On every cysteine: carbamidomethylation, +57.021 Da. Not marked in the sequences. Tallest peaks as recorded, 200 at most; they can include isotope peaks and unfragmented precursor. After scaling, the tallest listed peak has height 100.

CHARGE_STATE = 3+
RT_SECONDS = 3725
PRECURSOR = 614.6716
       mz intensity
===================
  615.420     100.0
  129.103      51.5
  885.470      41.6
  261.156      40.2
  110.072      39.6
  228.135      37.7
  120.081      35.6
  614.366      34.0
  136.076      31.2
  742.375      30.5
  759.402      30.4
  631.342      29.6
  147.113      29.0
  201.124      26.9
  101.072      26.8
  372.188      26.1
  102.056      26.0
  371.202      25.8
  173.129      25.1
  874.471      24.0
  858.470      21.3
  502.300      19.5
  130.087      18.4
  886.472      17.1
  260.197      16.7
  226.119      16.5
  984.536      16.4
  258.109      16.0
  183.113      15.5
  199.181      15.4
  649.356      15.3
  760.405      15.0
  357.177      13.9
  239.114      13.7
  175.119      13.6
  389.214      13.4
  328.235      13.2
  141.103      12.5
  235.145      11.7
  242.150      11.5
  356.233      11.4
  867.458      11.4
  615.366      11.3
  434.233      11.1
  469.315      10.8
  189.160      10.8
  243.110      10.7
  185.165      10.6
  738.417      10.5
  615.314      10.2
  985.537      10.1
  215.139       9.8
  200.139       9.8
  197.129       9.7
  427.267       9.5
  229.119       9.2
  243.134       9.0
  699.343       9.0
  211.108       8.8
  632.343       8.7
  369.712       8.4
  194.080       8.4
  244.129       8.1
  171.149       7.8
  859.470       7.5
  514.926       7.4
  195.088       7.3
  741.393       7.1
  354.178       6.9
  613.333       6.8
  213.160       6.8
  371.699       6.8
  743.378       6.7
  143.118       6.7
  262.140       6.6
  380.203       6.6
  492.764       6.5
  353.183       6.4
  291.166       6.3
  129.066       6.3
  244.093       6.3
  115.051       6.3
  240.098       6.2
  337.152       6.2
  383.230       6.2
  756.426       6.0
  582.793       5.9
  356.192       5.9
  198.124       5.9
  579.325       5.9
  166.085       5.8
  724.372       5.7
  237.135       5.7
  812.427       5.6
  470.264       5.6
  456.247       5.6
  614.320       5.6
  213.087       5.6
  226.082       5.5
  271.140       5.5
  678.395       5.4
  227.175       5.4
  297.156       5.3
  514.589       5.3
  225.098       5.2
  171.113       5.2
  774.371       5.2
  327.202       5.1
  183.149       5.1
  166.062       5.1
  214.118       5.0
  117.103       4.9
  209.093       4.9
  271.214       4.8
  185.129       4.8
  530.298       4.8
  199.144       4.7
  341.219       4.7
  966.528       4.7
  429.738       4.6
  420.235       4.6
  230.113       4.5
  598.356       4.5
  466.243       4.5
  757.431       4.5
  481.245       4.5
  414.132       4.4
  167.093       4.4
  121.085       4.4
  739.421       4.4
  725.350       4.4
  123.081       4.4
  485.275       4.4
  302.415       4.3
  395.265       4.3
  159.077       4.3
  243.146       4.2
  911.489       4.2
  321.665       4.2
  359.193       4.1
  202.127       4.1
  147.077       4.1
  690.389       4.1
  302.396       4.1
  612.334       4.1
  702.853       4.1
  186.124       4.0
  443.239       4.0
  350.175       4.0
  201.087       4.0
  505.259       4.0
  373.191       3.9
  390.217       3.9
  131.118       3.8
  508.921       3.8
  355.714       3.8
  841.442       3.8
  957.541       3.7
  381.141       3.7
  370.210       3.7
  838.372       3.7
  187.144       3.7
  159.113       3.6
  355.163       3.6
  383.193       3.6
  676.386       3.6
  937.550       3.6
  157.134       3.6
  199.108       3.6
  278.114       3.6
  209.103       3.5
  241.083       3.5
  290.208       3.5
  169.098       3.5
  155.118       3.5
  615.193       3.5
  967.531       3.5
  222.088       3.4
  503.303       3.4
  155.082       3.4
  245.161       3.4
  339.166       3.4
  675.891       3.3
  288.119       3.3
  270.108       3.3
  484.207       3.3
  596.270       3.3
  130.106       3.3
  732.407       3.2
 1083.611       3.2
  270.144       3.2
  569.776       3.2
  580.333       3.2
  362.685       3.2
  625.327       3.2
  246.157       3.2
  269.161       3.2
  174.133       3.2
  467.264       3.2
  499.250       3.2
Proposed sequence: K(+114.04)IIEGTEVVQEIQNK (99%)
Formula: C79H136N22O28; Calculated mass: 1840.9894 Da; Backbone bonds with an ion: 12 of 14; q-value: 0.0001; Protein match: Phosphoinositide 3-kinase regulatory subunit 4 (PIK3R4, Q99570); Position in protein: 1293-1307; Protein's organism: Homo sapiens; Observed mass: 1840.993 Da
Matched peaks:
101.072: imm(Q)
102.056: imm(E)
129.103: y(1)-H2O
130.087: y(1)-NH3
130.106: y(1)-H2O+i
147.113: y(1)
243.146: y(2)-H2O
244.129: y(2)-NH3
261.156: y(2)
270.108: internal EGT-H2O
288.119: internal EGT
291.166: b(4)-NH3^2
327.202: internal VVQ
328.235: a(2)
339.166: internal VQE-H2O
356.192: internal IQN
356.233: b(2)
357.177: internal VQE
369.712: b(6)-H2O^2
370.210: b(6)-H2O^2+i
371.202: y(6)-H2O^2
372.188: y(3)-NH3
373.191: y(3)-NH3+i
380.203: y(6)^2
389.214: y(3)
390.217: y(3)+i
429.738: y(7)^2
434.233: b(7)-H2O^2
443.239: b(7)^2
456.247: internal EVVQ
469.315: b(3)
470.264: y(8)-H2O^2
485.275: y(4)-NH3
499.250: internal QEIQ
502.300: y(4)
503.303: y(4)+i
598.356: b(4)
631.342: y(5)
632.343: y(5)+i
738.417: b(6)-H2O
739.421: b(6)-H2O+i
741.393: y(6)-H2O
742.375: y(6)-NH3
743.378: y(6)-NH3+i
756.426: b(6)
757.431: b(6)+i
759.402: y(6)
760.405: y(6)+i
841.442: y(7)-NH3
858.470: y(7)
859.470: y(7)+i
867.458: b(7)-H2O
885.470: b(7)
886.472: b(7)+i
957.541: y(8)
966.528: b(8)-H2O
967.531: b(8)-H2O+i
984.536: b(8)
985.537: b(8)+i
1083.611: b(9)

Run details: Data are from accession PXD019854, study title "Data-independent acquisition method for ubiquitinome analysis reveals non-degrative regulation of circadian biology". organism=Homo sapiens. Sample details: strain: U2OS; material: cells; treatment: MG132 (proteasome inhibitor); dose: 10 µM; time: 4 h; medium: DMEM with 10% fetal bovine serum; extract: diGly (K-ε-GG) antibody enrichment; fraction: pool P1. The sample was digested using trypsin. Instrument: Q Exactive (fragmentation by HCD).